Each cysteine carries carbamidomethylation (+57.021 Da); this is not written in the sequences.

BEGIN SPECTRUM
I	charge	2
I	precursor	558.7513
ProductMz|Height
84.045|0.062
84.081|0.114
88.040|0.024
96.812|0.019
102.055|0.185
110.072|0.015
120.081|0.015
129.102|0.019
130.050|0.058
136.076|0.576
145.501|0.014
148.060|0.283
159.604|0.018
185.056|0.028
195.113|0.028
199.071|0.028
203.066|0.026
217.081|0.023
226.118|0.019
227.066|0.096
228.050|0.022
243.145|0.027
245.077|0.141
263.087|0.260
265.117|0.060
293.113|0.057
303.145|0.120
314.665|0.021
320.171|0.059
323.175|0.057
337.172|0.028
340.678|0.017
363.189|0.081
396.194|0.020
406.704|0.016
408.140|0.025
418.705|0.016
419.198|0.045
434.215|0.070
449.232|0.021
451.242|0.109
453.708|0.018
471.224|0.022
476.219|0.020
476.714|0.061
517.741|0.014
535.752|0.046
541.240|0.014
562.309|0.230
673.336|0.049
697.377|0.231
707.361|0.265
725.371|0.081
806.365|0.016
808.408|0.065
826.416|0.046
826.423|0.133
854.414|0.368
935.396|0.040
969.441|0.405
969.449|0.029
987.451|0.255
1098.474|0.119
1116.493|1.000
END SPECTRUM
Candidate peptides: no confident match
Neutral mass: 1115.488 Da

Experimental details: The sample was prepared from Homo sapiens. Conditions of this sample: material: cerebrospinal fluid. Proteolytic enzyme: trypsin. Note that the instrument was Q Exactive. These are deconvoluted peaks, so an ion of higher charge, the precursor included, can appear at its 1+ m/z.